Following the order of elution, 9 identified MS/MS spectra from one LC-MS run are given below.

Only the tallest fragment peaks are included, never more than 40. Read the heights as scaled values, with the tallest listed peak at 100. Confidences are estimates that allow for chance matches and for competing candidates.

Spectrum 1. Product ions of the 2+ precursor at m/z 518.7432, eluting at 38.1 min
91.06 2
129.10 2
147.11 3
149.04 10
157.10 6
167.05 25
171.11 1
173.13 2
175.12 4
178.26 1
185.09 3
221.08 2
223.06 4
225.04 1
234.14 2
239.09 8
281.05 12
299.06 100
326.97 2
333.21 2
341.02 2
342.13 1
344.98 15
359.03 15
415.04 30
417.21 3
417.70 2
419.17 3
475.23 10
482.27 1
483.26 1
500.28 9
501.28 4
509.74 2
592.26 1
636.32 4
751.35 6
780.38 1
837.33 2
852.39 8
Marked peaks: y(1)-H2O at 129.10 | y(1) at 147.11 | a(2) at 157.10 | b(2) at 185.09 | y(2) at 234.14 | y(3) at 333.21 | y(8)-H2O++ at 417.70 | y(9)++ at 475.23 | precursor-H2O++ at 509.74 | y(6) at 636.32 | y(7) at 751.35 | y(8) at 852.39
Proposed peptide: SPTDTSDVSK
P(correct): 99%
Error: -0.2 ppm
Intensity explained: 16%
Cleavages seen: 7 of 9
Order not shown by the fragments: T5-D7

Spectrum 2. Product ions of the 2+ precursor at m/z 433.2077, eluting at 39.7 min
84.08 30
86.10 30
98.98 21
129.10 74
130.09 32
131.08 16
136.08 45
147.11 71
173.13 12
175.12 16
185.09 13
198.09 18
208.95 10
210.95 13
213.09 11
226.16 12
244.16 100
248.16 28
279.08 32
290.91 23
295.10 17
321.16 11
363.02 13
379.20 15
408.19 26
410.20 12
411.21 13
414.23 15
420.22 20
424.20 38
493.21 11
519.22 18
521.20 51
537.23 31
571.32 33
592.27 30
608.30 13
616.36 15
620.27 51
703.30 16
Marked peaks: imm K-NH3 at 84.08 | imm L/I at 86.10 | y(1)-H2O at 129.10 | y(1)-NH3 at 130.09 | y(1) at 147.11 | b(2)-H2O at 198.09 | y(2) at 321.16 | y(3) at 408.19 | precursor-H2O++ at 424.20 | y(4)-H2O at 519.22 | y(4) at 537.23
Proposed peptide: QSIESC[+71.0371]K
P(correct): 90%

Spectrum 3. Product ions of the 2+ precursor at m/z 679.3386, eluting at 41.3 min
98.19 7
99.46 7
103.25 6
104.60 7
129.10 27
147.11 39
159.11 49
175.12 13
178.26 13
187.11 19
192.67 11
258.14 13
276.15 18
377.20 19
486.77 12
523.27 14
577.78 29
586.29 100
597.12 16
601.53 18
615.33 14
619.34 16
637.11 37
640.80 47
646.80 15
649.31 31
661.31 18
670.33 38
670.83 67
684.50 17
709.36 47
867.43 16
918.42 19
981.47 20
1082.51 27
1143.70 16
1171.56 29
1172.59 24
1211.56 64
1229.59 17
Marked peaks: y(1)-H2O at 129.10 | y(1) at 147.11 | a(2) at 159.11 | b(2) at 187.11 | y(2)-H2O at 258.14 | y(2) at 276.15 | y(3) at 377.20 | y(11)-NH3++ at 577.78 | y(11)++ at 586.29 | y(6) at 649.31 | precursor-H2O++ at 670.33 | precursor-NH3++ at 670.83 | b(7) at 709.36 | b(9) at 867.43 | y(9) at 918.42 | b(10) at 981.47 | b(11) at 1082.51 | y(11) at 1171.56 | b(12) at 1211.56
Proposed peptide: SVPRPGDASNTEK
P(correct): 99%
Error: -0.5 ppm
Intensity explained: 66%
Cleavages seen: 7 of 12
Order not shown by the fragments: S1-V2, P3-R4, P5-D7, A8-S9

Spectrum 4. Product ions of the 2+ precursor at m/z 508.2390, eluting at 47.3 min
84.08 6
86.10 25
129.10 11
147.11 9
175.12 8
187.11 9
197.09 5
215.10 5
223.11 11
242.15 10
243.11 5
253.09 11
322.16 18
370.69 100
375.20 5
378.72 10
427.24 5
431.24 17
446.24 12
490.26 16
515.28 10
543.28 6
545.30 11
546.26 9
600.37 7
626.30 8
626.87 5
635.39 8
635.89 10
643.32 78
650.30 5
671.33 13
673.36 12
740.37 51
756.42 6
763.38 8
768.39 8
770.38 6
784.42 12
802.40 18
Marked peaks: imm K-NH3 at 84.08 | imm L/I at 86.10 | y(1)-H2O at 129.10 | y(1) at 147.11 | b(2) at 253.09 | y(5) at 650.30 | y(6) at 763.38
Proposed peptide: DHIMC[+71.0371]PTK
P(correct): 90%

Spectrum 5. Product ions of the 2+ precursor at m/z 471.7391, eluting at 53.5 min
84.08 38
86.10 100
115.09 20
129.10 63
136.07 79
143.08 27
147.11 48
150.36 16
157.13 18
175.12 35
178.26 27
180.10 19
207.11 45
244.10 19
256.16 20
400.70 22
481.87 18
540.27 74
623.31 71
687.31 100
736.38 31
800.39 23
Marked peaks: imm L/I at 86.10 | a(2) at 115.09 | imm Y at 136.07 | b(2) at 143.08 | y(1) at 175.12 | b(3) at 256.16 | y(6)++ at 400.70 | y(4) at 540.27 | y(5)-CH4SO at 623.31 | y(5) at 687.31 | y(6) at 800.39
Proposed peptide: AAIM[Oxidation]TYTR
P(correct): 99%
Error: -0.4 ppm
Intensity explained: 62%
Cleavages seen: 4 of 7
Order not shown by the fragments: T5-T7

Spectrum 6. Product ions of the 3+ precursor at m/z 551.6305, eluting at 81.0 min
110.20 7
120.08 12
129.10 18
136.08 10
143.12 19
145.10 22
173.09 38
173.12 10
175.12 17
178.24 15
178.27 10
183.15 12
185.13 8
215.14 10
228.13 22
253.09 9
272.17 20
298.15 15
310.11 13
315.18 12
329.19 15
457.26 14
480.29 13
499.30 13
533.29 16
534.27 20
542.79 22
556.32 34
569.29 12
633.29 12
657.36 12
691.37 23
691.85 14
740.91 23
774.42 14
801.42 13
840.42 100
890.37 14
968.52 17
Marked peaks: a(2) at 145.10 | b(2) at 173.09 | y(1) at 175.12 | y(2) at 272.17 | int(WK) at 315.18 | y(4) at 499.30 | b(10)-NH3++ at 569.29 | b(12)++ at 691.37 | y(12)++ at 740.91 | y(7) at 840.42 | y(8) at 968.52
Proposed peptide: TAVNIWKPEDNIPR
P(correct): 90%
Error: +0.9 ppm
Intensity explained: 42%
Cleavages seen: 6 of 13
Order not shown by the fragments: T1-A2, V3-W6, P8-D10, N11-I12

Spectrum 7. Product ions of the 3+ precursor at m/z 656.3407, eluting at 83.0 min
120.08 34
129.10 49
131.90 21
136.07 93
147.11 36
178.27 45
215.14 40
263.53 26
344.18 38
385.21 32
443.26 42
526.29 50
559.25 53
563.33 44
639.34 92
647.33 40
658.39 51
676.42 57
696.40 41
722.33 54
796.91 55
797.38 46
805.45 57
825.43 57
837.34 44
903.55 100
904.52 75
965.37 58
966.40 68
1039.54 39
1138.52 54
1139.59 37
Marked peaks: y(1)-H2O at 129.10 | imm Y at 136.07 | y(1) at 147.11 | b(5) at 559.25 | y(5) at 563.33 | y(6) at 676.42 | y(14)-H2O++ at 796.91 | b(7) at 837.34 | y(8) at 903.55
Proposed peptide: KNNSDYDQVNLLTTTIK
P(correct): 90%
Error: -0.2 ppm
Intensity explained: 33%
Cleavages seen: 6 of 16
Order not shown by the fragments: K1-D5, Y6-D7, Q8-V9, N10-L11, T13-I16

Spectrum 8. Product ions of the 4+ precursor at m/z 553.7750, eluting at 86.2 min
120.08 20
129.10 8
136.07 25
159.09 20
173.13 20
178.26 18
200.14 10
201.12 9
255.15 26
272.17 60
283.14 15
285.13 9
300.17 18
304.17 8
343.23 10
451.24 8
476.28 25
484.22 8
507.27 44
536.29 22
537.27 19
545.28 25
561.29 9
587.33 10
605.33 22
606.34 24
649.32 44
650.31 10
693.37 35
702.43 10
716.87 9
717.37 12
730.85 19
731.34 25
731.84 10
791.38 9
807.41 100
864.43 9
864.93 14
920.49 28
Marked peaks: imm F at 120.08 | imm Y at 136.07 | a(2) at 173.13 | b(2) at 201.12 | y(4) at 476.28 | y(5)-H2O at 587.33 | y(5) at 605.33 | b(11)++ at 649.32 | b(12)++ at 730.85 | b(12)++ iso1 at 731.34 | y(13)-NH3++ at 791.38 | y(14)++ at 864.43 | y(14)++ iso1 at 864.93
Proposed peptide: SLFHEEGNRLNYFETISR
P(correct): 90%
Error: +0.0 ppm
Intensity explained: 31%
Cleavages seen: 6 of 17
Order not shown by the fragments: S1-L2, F3-H4, E5-N11, T15-R18

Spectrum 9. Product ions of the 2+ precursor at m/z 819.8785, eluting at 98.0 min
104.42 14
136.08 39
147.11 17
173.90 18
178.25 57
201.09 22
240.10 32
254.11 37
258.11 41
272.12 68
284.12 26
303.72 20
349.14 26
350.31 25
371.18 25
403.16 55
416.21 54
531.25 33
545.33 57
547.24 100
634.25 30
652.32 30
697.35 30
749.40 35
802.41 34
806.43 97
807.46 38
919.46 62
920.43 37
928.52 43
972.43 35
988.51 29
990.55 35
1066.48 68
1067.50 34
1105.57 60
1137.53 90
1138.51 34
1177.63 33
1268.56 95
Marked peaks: y(1) at 147.11 | b(2) at 201.09 | b(3)-H2O at 254.11 | b(3) at 272.12 | y(4) at 416.21 | y(10) at 1066.48 | y(11) at 1137.53 | y(12) at 1268.56
Proposed peptide: EAAVMAFGSIMDGPDK
P(correct): 99%
Error: -0.3 ppm
Intensity explained: 26%
Cleavages seen: 7 of 15
Order not shown by the fragments: E1-A2, F7-D12, G13-D15

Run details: Sample conditions: organism: Saccharomyces cerevisiae. The enzyme used for digestion was trypsin. Fragmentation = HCD.